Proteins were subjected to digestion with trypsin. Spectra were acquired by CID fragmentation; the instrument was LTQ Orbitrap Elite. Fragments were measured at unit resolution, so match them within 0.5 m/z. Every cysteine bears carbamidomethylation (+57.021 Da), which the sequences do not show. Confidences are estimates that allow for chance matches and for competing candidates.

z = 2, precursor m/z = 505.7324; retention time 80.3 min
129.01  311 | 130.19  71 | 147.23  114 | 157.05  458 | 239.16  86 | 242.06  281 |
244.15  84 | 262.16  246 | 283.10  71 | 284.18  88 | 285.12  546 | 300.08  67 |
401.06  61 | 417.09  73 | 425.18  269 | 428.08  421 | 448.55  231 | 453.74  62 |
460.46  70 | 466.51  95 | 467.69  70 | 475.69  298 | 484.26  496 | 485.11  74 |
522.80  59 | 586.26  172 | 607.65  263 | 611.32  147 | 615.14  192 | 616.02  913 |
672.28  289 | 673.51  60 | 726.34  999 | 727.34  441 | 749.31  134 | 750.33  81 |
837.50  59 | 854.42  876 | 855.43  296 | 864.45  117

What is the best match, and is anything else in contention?
[Carbamyl]-IQDWYDK
Conf.: 90%
Next best: none close

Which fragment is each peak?
mz,ion
129.01,a1 or y1-H2O
147.23,y1
157.05,b1
244.15,y2-H2O
262.16,y2
285.12,b2
425.18,y3
428.08,y6++
586.26,b4
611.32,y4
726.34,y5
727.34,y5 isotope
749.31,b5
750.33,b5 isotope
837.50,y6-NH3
854.42,y6
855.43,y6 isotope
864.45,b6

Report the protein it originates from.
Keratin, type I cytoskeletal 9 (KRT9, P35527), residues 185 to 191.

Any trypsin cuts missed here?
Zero.

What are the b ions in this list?
b1, b2, b4, b5 and b6.